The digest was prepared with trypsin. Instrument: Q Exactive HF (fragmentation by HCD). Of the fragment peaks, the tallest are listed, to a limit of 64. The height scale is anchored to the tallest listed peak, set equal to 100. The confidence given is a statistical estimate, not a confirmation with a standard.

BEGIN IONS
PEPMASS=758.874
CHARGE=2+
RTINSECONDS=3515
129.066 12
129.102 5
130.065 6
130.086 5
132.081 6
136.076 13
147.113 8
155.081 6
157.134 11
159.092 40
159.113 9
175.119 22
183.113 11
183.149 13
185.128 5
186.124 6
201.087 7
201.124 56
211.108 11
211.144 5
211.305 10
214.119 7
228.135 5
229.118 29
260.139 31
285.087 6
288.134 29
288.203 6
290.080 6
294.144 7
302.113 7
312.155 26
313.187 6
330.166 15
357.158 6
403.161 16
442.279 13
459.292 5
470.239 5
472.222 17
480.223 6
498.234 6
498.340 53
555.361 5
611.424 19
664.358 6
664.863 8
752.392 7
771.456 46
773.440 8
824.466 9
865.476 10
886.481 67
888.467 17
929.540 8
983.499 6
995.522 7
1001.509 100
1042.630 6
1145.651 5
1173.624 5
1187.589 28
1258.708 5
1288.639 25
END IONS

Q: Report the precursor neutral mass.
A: A neutral mass of 1515.733 Da follows from (m/z − 1.00728) × 2.

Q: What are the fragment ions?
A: 175.119 is y1 +R, 288.203 is y2 +L, 498.340 is y4 +PL, 611.424 is y5 +L, 771.456 is y6 +C[Carbamidomethyl], 886.481 is y7 +N[Deamidated], 1001.509 is y8 +D, 1187.589 is y9 +W, 1288.639 is y10 +T, 229.118 is b2 +EV, 330.166 is b3 +T, 983.499 is y8-H2O, 211.108 is b2-H2O, 312.155 is b3-H2O, 498.234 is b4-H2O, 201.124 is a2, 183.149 is int LP-CO, 211.144 is int LP, 260.139 is int TW-CO, 288.134 is int TW, 302.113 is int WD, 403.161 is int TWD, 159.092 is immonium W

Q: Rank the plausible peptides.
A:
1. EVTWDN[Deamidated]C[Carbamidomethyl]LPLLR	secure

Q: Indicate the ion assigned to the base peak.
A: The peak at m/z 1001.509 is assigned to y8, which represents the last 8 residues (DNCLPLLR), charge 1+.

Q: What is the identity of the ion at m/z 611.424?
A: The signal at m/z 611.424 is annotated y5: the last 5 residues (LPLLR), charge 1+.